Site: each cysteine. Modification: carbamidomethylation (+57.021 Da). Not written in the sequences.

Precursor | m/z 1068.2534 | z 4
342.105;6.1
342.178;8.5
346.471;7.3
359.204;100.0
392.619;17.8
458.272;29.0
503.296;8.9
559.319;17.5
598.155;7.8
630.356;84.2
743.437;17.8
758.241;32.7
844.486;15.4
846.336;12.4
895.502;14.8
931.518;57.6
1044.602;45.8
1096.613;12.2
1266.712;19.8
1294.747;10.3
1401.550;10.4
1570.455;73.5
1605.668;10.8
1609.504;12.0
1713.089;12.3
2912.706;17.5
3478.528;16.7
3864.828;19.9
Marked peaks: {"342.178": "y3-NH3", "359.204": "y3", "458.272": "y4", "559.319": "y5", "630.356": "y6", "743.437": "y7", "844.486": "y8", "931.518": "y9", "1044.602": "y10"}
Peptide call: AVDDNSNFPTSVHPANFEGDFTNFNNSSSLLSTLATVPSR, probability 60%
Precursor neutral mass: 4268.984 Da

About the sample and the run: Sample: Schistosoma mansoni. Experimental condition: material: esophageal fragment; time: adult, 45 days after mouse infection. Digest: trypsin.